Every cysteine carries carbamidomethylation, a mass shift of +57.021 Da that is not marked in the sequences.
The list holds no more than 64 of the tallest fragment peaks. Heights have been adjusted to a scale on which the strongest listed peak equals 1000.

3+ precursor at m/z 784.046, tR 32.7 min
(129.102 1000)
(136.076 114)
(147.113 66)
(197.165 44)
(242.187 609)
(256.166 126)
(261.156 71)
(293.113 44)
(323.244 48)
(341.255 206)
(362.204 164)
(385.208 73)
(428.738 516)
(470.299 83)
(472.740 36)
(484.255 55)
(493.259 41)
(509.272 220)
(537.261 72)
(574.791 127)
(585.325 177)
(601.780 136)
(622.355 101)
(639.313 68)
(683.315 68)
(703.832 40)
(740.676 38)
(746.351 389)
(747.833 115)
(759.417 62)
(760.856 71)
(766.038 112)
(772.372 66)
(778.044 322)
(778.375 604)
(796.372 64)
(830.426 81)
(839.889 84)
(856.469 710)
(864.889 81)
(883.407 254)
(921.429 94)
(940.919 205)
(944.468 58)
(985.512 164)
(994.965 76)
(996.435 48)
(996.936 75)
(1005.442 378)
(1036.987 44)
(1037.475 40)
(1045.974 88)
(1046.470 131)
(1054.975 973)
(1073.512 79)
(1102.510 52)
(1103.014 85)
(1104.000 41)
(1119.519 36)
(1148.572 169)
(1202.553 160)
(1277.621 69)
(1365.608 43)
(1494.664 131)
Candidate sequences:
1. IKVEDSSANEEYEPHLFTNK - 0.99
Elemental formula: C103H156N26O37
Theoretical neutral mass: 2349.1125 Da
Explained intensity: 94%
Observed mass: 2349.116 Da
Order not fixed by the main ion series: S7-A8
Fragment matches: y1-H2O+ = 129.102 | imm Y = 136.076 | y1+ = 147.113 | b2+ = 242.187 | y2+ = 261.156 | int EY = 293.113 | b3-H2O+ = 323.244 | b3+ = 341.255 | y3+ = 362.204 | y7++ = 428.738 | b4+ = 470.299 | b9++ = 472.740 | y8-H2O++ = 484.255 | y8++ = 493.259 | y4+ = 509.272 | b10++ = 537.261 | y9++ = 574.791 | b5+ = 585.325 | b11++ = 601.780 | y5+ = 622.355 | y10++ = 639.313 | b12++ = 683.315 | y11++ = 703.832 | y19+++ = 746.351 | b13++ = 747.833 | y6+ = 759.417 | y12++ = 760.856 | precursor-H2O+++ = 778.044 | precursor-NH3+++ = 778.375 | b8+ = 830.426 | y14++ = 839.889 | y7+ = 856.469 | b15++ = 864.889 | y15++ = 883.407 | b16++ = 921.429 | y16++ = 940.919 | b9+ = 944.468 | y8+ = 985.512 | b17++ = 994.965 | y17-H2O++ = 996.435 | y17-NH3++ = 996.936 | y17++ = 1005.442 | y18-H2O++ = 1045.974 | y18-NH3++ = 1046.470 | y18++ = 1054.975 | b10+ = 1073.512 | b19++ = 1102.510 | b19++ isotope = 1103.014 | y9+ = 1148.572 | b11+ = 1202.553 | y10+ = 1277.621 | b12+ = 1365.608 | b13+ = 1494.664

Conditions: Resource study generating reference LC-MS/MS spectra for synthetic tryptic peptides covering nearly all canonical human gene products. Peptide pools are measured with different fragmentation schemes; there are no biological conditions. Sample conditions: run type: standard. Fragmentation = HCD. The peptides are synthetic standards.